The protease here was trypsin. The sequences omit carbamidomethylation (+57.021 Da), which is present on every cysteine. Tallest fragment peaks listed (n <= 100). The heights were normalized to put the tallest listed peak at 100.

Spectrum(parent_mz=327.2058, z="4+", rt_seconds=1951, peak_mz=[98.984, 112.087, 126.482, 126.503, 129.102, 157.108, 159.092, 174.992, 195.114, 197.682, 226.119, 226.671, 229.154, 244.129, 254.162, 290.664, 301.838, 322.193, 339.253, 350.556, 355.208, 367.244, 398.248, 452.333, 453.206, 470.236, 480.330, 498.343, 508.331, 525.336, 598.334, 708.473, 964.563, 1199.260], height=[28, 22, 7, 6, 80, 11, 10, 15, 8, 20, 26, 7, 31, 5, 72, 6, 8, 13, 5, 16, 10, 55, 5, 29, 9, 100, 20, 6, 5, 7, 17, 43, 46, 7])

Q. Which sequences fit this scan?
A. RPTDKPLRLPL
Estimated confidence: confident

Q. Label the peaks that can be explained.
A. 112.087 = immonium R-NH3 | 229.154 = y2 | 244.129 = internal DK | 254.162 = b2 | 290.664 = b5-H2O 2+ | 322.193 = b8 3+ | 355.208 = b3 | 367.244 = internal PLR | 453.206 = b4-NH3 | 470.236 = b4 | 480.330 = y4-H2O | 498.343 = y4 | 598.334 = b5 | 708.473 = y6 | 964.563 = b8

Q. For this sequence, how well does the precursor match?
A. A theoretical m/z of 327.2055 puts the error at +0.9 ppm.

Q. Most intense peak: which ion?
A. What appears at m/z 470.236 is b4, namely the first 4 residues (RPTD), charge 1+.